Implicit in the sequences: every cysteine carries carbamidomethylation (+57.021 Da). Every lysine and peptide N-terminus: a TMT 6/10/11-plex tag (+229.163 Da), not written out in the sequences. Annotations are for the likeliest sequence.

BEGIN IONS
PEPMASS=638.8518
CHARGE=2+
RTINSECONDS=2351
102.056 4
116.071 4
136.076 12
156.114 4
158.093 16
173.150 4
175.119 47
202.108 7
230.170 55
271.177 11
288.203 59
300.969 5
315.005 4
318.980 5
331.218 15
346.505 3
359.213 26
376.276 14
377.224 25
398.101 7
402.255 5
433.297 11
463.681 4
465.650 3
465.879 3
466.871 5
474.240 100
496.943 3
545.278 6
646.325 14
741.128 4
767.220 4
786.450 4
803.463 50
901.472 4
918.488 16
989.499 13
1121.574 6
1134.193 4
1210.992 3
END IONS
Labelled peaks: 474.240 b(2) | 288.203 y(2) | 230.170 whole tag | 803.463 y(7) | 175.119 y(1) | 359.213 b(1) | 918.488 y(8) | 158.093 y(1)-NH3 | 331.218 a(1) | 646.325 b(4) | 989.499 b(7) | 271.177 y(2)-NH3 | 545.278 b(3) | 102.056 imm. E
Peptide call: EN(deam)ATLTELR
ID confidence: 99%
Chemical formula: C51[13C]4H94N13[15N]O20 | Theoretical neutral mass: 1275.6873 Da | Intensity explained: 73% | Backbone bonds with an ion: 6 of 8 | From protein: Tropomodulin-4 (Tmod4, Q9JLH8) | Location: 278-286 | Precursor neutral mass: 1275.689 Da | Residues the ladder does not order: L5-E7

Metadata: The sample originates from Mus musculus. Recorded for this sample: strain: C57BL/6 background; material: tibialis anterior muscle; health: mixed: healthy and Duchenne muscular dystrophy models; time: 16 weeks of age; multiplexed genotypes: wild type, mdx, mdx52 (3 mice each); fraction: IEF fraction 06. Proteins were cut into peptides with trypsin. For these measurements the instrument was Q Exactive and fragmentation was done by HCD.